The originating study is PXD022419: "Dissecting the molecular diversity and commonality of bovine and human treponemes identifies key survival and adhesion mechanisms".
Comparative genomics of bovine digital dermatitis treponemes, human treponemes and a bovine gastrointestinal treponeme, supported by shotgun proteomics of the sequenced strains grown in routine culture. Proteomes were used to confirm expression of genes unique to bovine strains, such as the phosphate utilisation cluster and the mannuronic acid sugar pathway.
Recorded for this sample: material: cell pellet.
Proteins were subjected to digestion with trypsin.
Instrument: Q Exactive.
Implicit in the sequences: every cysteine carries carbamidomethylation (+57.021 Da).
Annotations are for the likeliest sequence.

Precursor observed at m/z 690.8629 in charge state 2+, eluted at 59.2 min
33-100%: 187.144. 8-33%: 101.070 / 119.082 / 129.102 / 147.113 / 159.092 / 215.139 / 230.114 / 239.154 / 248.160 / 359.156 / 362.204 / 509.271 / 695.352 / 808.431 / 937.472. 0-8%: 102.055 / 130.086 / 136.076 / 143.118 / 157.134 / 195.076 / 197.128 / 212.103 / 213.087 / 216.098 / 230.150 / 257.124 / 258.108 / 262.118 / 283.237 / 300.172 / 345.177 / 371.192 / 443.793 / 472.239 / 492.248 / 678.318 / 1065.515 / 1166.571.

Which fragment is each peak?
147.113: y1 +K | 248.160: y2 +T | 362.204: y3 +N | 509.271: y4 +F | 695.352: y5 +W | 808.431: y6 +L | 937.472: y7 +E | 1166.571: y9 +TQ | 215.139: b2 +TL | 129.102: y1-18 | 130.086: y1-17 | 230.150: y2-18 | 345.177: y3-17 | 492.248: y4-17 | 678.318: y5-17 | 197.128: b2-18 | 187.144: a2 | 212.103: int TQ-18 | 216.098: int NT | 230.114: int TQ | 258.108: int QE | 262.118: int FN | 300.172: int LW | 359.156: int TQE | 371.192: int QEL | 472.239: int LTQE | 101.070: Imm-Q | 102.055: Imm-E | 159.092: Imm-W

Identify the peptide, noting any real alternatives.
#1 TLTQELWFNTK (very strong)

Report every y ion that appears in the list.
y1, y2, y3, y4, y5, y6, y7 and y9.

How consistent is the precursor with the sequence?
Taking 690.8615 as the calculated m/z, the error equals +2.0 ppm.

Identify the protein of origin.
Secondary thiamine-phosphate synthase enzyme (FUT82_06740, A0A0B7GQJ0, Treponema phagedenis), residues 3 to 13.